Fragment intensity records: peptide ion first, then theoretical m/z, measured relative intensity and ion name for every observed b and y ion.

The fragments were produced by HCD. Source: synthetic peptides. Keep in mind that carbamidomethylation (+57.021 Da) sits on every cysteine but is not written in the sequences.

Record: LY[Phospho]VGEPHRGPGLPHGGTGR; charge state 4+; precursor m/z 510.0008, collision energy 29
175.119:2.0 = y1+, 292.649:4.0 = y6++, 341.175:27.0 = y7++, 357.121:52.0 = b2+, 390.210:4.0 = y4+, 433.566:1.0 = y13+++,
447.231:37.0 = y5+, 452.887:2.0 = b12+++, 456.189:10.0 = b3+, 465.917:56.0 = y14+++, 474.754:1.0 = y10++, 503.265:2.0 = y11++,
508.931:5.0 = y15+++, 513.211:2.0 = b4+, 527.938:50.0 = y16+++, 530.924:5.0 = b14+++, 560.961:100.0 = y17+++, 584.290:14.0 = y6+,
622.285:9.0 = b11++, 641.971:40.0 = y18+++, 678.827:18.0 = b12++, 681.343:14.0 = y7+, 698.371:24.0 = y14++, 727.353:2.0 = b13++,
791.403:9.0 = y16++, 1243.562:2.0 = b11+

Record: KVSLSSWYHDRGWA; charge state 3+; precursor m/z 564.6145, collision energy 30
228.171:8.0 = b2+, 276.134:2.0 = y2+, 315.203:1.0 = b3+, 371.175:19.0 = y6++, 428.287:1.0 = b4+, 452.707:9.0 = y7++,
489.257:10.0 = y4+, 545.746:7.0 = y8++, 589.262:11.0 = y9++, 602.351:5.0 = b6+, 604.284:25.0 = y5+, 632.778:25.0 = y10++,
680.344:1.0 = b11++, 689.320:15.0 = y11++, 708.855:2.0 = b12++, 732.836:100.0 = y12++, 741.343:51.0 = y6+, 782.371:43.0 = y13++,
788.430:9.0 = b7+, 801.894:1.0 = b13++, 904.406:30.0 = y7+, 951.493:3.0 = b8+, 1090.485:7.0 = y8+, 1177.517:7.0 = y9+,
1264.549:8.0 = y10+

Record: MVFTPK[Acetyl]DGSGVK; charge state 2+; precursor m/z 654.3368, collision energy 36
147.113:8.0 = y1+, 231.116:53.0 = b2+, 246.181:2.0 = y2+, 303.203:3.0 = y3+, 378.185:8.0 = b3+, 390.235:5.0 = y4+,
415.224:44.0 = y8++, 447.256:28.0 = y5+, 465.748:5.0 = y9++, 479.232:2.0 = b4+, 562.283:25.0 = y6+, 732.389:15.0 = y7+,
829.441:100.0 = y8+, 930.489:24.0 = y9+, 1077.557:22.0 = y10+, 1176.626:2.0 = y11+

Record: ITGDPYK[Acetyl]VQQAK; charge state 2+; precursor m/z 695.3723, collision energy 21
147.113:5.0 = y1+, 215.139:37.0 = b2+, 218.150:7.0 = y2+, 272.160:2.0 = b3+, 346.208:9.0 = y3+, 387.187:61.0 = b4+,
474.267:22.0 = y4+, 484.240:3.0 = b5+, 502.282:91.0 = y8++, 559.796:8.0 = y9++, 573.336:21.0 = y5+, 588.306:38.0 = y10++,
638.830:53.0 = y11++, 647.304:6.0 = b6+, 743.441:12.0 = y6+, 817.409:12.0 = b7+, 906.504:7.0 = y7+, 916.477:15.0 = b8+,
1003.557:100.0 = y8+, 1044.536:5.0 = b9+, 1118.584:8.0 = y9+, 1172.595:5.0 = b10+, 1175.605:50.0 = y10+, 1243.632:5.0 = b11+,
1276.653:8.0 = y11+